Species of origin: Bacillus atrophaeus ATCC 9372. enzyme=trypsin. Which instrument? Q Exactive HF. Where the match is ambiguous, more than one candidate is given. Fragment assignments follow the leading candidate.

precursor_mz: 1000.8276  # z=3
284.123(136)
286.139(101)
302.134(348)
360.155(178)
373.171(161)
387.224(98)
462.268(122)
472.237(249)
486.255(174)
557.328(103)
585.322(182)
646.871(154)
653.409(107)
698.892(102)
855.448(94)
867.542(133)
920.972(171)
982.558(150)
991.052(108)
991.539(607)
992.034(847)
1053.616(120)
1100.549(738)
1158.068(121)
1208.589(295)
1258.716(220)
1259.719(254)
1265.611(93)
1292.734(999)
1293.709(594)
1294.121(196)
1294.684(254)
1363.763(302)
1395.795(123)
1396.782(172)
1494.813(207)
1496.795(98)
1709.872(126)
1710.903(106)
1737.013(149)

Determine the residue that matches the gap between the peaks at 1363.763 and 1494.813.
Gap: 131.050 | Match: methionine (M) | Residue mass: 131.040

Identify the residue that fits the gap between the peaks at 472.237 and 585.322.
Delta = 113.085; match: leucine or isoleucine (L/I) (residue mass 113.084).

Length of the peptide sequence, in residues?
Number of residues: 29.

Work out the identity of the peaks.
b3-H2O (284.123), internal DLG (286.139), b3 (302.134), internal DPF (360.155), internal SDLG (373.171), b5 (472.237), a6 (557.328), b6 (585.322), y12++ (646.871), y5 (653.409), y17++ (855.448), y7 (867.542), y18++ (920.972), y8 (982.558), y9 (1053.616), y21++ (1100.549), y22++ (1158.068), y23++ (1208.589), y12 (1292.734), b26-NH3++ (1294.121), y13 (1363.763), y14 (1494.813), y17 (1709.872)

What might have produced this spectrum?
- VSDLGITDPFDMGSAMAPAAADTIKQHLK, probability 99%